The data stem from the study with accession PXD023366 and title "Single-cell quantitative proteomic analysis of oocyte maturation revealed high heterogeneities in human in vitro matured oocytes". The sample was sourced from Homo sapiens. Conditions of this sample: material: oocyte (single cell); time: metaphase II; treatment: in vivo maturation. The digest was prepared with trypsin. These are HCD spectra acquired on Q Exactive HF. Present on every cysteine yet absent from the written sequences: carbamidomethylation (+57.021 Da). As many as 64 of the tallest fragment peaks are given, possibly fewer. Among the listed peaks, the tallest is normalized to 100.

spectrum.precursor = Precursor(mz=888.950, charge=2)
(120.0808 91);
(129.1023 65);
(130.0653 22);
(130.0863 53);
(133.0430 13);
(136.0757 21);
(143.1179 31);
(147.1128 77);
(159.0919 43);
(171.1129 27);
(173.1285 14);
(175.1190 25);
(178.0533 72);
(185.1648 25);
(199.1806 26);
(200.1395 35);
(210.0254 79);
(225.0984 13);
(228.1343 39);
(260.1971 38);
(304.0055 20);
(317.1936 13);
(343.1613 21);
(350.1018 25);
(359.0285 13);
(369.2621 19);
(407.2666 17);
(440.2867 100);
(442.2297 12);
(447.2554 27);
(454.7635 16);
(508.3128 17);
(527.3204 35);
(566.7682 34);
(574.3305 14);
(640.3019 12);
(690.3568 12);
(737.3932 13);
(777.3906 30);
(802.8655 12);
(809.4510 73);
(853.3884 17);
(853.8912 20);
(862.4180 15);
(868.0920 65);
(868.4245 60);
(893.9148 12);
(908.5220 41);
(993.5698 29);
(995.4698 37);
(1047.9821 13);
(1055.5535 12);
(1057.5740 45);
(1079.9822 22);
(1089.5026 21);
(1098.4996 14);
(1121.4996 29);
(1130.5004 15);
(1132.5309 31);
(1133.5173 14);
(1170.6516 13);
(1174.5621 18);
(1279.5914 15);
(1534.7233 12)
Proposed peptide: VASM[Oxidation]DSIGNLM[Oxidation]VSPPVK
Conf.: good
Mods: oxidation on M4 and oxidation on M11
Backbone bonds with an ion: 6 of 16
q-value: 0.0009
From protein: Inactive protein-arginine deiminase type-6 (PADI6, Q6TGC4)
Organism: Homo sapiens
Peaks accounted for:
mz,ion
129.1023,y(1)-18
130.0863,y(1)-17
143.1179,a(2)
147.1128,y(1)
171.1129,b(2)
350.1018,internal-SM[Oxidation]D
440.2867,y(4)
527.3204,y(5)
993.5698,y(10)-64
1057.5740,y(10)
1170.6516,y(11)